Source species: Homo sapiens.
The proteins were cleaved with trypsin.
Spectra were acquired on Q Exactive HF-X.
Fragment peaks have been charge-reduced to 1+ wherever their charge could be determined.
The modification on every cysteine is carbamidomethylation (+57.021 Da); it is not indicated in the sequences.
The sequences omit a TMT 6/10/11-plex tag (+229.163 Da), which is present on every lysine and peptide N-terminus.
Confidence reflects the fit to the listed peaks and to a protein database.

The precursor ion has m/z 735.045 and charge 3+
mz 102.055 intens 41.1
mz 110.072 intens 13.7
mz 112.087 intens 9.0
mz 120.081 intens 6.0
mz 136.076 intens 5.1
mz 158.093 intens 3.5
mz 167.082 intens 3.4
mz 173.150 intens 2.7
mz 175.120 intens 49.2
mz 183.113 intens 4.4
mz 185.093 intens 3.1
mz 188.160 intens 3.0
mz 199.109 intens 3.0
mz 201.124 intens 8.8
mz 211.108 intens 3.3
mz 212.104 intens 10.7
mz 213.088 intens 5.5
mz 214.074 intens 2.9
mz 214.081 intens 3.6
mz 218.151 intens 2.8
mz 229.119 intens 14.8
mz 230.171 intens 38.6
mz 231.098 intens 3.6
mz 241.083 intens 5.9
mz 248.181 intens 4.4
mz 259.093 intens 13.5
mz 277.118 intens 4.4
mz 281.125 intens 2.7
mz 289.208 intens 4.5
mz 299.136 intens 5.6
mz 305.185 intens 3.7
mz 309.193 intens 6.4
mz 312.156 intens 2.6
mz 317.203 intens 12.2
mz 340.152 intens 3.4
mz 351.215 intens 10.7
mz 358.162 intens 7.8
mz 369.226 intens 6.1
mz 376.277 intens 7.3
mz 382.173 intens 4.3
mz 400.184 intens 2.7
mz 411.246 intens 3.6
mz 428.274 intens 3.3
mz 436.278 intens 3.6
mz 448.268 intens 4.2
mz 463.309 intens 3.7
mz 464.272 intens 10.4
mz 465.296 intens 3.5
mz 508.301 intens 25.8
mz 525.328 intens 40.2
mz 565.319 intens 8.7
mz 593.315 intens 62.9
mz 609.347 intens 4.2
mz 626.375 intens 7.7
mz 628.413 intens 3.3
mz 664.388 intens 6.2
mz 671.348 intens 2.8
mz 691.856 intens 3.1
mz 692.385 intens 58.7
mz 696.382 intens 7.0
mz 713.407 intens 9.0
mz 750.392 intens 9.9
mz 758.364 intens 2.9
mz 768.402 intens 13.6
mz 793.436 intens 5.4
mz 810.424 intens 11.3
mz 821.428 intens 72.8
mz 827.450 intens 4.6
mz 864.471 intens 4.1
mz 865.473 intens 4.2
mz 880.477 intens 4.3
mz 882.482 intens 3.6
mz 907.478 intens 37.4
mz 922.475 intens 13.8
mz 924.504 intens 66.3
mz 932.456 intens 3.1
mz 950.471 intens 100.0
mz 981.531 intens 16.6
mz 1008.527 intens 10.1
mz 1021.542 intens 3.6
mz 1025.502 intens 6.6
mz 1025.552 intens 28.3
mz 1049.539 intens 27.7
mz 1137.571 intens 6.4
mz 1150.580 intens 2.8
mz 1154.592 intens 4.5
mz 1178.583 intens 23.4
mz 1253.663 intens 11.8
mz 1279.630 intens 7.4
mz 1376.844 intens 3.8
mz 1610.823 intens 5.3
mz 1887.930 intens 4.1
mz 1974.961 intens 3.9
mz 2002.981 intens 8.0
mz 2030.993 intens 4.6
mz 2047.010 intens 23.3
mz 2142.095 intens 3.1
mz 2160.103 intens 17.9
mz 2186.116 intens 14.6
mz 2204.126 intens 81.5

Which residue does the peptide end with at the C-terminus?
Arginine (R).

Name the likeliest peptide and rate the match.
{"SFEVEEVETPNSTPPRR": "very strong"}

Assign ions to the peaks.
immonium E (102.055) | immonium R-NH3 (112.087) | immonium F (120.081) | y1-NH3 (158.093) | y1 (175.120) | internal TP (199.109) | internal EV-CO (201.124) | internal EV-H2O (211.108) | internal PN (212.104) | internal ET-H2O (213.088) | internal EV (229.119) | intact tag (230.171) | internal ET (231.098) | internal EE-H2O (241.083) | internal EE (259.093) | internal FE (277.118) | internal PNS-H2O (281.125) | a1 (289.208) | internal PNS (299.136) | b1 (317.203) | internal EVE-H2O (340.152) | internal PPR (351.215) | internal EVE (358.162) | internal TPNS (400.184) | y3-NH3 (411.246) | y3 (428.274) | a2 (436.278) | b2 (464.272) | y4-NH3 (508.301) | y4 (525.328) | a3 (565.319) | b3 (593.315) | y5-NH3 (609.347) | y5 (626.375) | a4 (664.388) | y12++ (691.856) | b4 (692.385) | y6-NH3 (696.382) | y6 (713.407) | a5 (793.436) | y7-NH3 (810.424) | b5 (821.428) | y7 (827.450) | y8-NH3 (907.478) | a6 (922.475) | y8 (924.504) | b6-H2O (932.456) | b6 (950.471) | y9-NH3 (1008.527) | a7 (1021.542) | y9 (1025.552) | b7 (1049.539) | y10-NH3 (1137.571) | a8 (1150.580) | y10 (1154.592) | b8 (1178.583) | y11 (1253.663) | b9 (1279.630) | y14 (1610.823)